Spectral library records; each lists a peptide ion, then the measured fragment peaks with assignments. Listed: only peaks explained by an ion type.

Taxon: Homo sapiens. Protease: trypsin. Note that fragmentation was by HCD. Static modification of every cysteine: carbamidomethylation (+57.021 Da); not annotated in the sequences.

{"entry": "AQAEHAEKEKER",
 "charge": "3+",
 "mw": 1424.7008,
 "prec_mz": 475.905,
 "peak_mz": [110.072, 172.109, 175.119, 183.077, 200.103, 249.099, 267.109, 338.147, 432.257, 513.771, 561.300, 604.803, 613.809, 669.326, 689.393, 818.438, 889.471, 1026.540],
 "relInt": [196, 61, 338, 289, 479, 56, 57, 237, 174, 334, 227, 101, 999, 333, 218, 411, 357, 90],
 "ion": ["imm. H", "a2", "y1", "b2-NH3", "b2", "internal EH-H2O", "internal EH", "internal AEH", "y3", "y8(2+)", "y4", "y10-H2O(2+)", "y10(2+)", "y11-NH3(2+)", "y5", "y6", "y7", "y8"]}
Est. probability: 99%

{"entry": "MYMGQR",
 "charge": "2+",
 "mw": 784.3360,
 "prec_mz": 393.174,
 "peak_mz": [101.071, 104.053, 112.087, 136.076, 158.092, 175.119, 186.087, 267.116, 286.150, 295.111, 303.177, 317.127, 343.172, 360.199, 473.228, 474.212, 491.239, 654.302],
 "relInt": [56, 428, 24, 341, 41, 192, 50, 754, 23, 104, 19, 17, 59, 305, 23, 78, 999, 619],
 "ion": ["imm. Q", "imm. M", "imm. R-NH3", "imm. Y", "y1-NH3", "y1", "internal GQ", "a2", "y2-NH3", "b2", "y2", "internal MGQ", "y3-NH3", "y3", "y4-H2O", "y4-NH3", "y4", "y5"]}
Est. probability: 99%